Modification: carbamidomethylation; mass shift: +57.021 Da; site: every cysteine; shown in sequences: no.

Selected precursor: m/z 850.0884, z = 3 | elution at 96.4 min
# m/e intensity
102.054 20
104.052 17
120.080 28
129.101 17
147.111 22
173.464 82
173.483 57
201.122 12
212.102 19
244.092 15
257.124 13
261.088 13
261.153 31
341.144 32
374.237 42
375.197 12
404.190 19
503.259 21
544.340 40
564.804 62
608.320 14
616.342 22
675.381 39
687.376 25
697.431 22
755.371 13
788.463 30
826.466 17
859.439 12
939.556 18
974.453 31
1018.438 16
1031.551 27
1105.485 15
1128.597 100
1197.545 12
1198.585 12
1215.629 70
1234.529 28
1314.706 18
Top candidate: VFQQLAGDDMEVSPNELMGILNK
Confidence: 99%
Modified residues: none; Elemental formula: C110H178N28O37S2; Calculated mass: 2547.2349 Da; Error: +3.3 ppm; Explained intensity: 75%; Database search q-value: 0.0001; Order not shown by the fragments: V1-Q3, G7-D9, N15-E16, G19-I20
Assigned peaks:
immonium E: 102.05
immonium M: 104.05
immonium F: 120.08
y1-H2O: 129.10
y1: 147.11
internal PN: 212.10
internal NE: 244.09
internal QQ: 257.12
internal ME: 261.09
y2: 261.15
internal PNE: 341.14
y3: 374.24
b3: 375.20
internal FQQ: 404.19
b4: 503.26
y5: 544.34
y10^2: 564.80
y11^2: 608.32
b5: 616.34
y6: 675.38
b6: 687.38
y7: 788.46
b9: 974.45
y9: 1031.55
b10: 1105.49
y10: 1128.60
y11: 1215.63
b11: 1234.53
y12: 1314.71

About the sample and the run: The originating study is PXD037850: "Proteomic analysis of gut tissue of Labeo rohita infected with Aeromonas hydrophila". Taxon: Labeo rohita. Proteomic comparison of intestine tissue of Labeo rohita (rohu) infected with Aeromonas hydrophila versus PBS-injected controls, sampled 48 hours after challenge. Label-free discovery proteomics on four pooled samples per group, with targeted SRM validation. The sample: material: intestine tissue; treatment: vehicle (PBS injection); time: 48 hours post infection. Proteins were digested with trypsin. The instrument was Orbitrap Fusion, and the fragmentation method was HCD.